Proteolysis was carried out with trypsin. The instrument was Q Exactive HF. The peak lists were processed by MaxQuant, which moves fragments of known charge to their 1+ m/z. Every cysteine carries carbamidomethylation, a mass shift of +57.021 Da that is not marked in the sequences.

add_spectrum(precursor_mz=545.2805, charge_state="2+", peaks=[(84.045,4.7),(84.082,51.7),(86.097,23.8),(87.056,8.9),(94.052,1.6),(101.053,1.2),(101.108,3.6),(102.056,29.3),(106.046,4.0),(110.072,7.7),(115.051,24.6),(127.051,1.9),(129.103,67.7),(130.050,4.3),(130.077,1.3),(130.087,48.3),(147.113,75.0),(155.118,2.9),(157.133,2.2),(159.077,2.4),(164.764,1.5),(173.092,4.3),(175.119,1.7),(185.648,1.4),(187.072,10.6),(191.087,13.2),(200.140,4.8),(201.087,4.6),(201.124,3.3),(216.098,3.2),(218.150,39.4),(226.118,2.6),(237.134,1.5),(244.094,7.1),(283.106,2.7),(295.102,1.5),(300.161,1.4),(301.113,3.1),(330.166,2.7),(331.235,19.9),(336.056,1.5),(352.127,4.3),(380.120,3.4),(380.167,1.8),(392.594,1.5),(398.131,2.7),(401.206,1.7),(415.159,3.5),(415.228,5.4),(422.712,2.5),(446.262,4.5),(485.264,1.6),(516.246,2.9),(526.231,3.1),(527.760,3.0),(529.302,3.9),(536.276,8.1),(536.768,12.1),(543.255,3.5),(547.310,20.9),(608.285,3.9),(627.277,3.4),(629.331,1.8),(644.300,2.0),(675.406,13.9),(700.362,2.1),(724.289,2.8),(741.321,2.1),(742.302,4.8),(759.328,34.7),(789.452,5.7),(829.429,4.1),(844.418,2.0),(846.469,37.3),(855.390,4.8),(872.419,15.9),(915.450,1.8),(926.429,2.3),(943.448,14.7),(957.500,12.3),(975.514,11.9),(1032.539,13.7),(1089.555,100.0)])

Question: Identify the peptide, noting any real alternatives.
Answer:
- GGEGNKTDLAK - 99%

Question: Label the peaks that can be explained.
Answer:
y1	147.113
y2	218.150
y3	331.235
y4	446.262
y5	547.310
y6	675.406
y7	789.452
y8	846.469
y9	975.514
y10	1032.539
b2	115.051
b3	244.094
b4	301.113
b5	415.159
b6	543.255
b7	644.300
b8	759.328
b8++	380.167
b9	872.419
b10	943.448
y1-H2O	129.103
y1-NH3	130.087
y2-H2O	200.140
y2-NH3	201.124
y5-H2O	529.302
y8-NH3++	415.228
y9-H2O	957.500
b4-H2O	283.106
b5-NH3	398.131
b6-NH3	526.231
b7-NH3	627.277
b8-H2O	741.321
b8-NH3	742.302
b9-NH3	855.390
b10-NH3	926.429
a2	87.056
a3	216.098
a9	844.418
a10	915.450
prec-H2O++	536.276
prec-NH3++	536.768
prec	1089.555
int GE-CO	159.077
int GE	187.072
int TDL	330.166
int TDLA	401.206
imm. E-H2O	84.045
imm. K-NH3	84.082
imm. L/I	86.097
imm. K	101.108
imm. E	102.056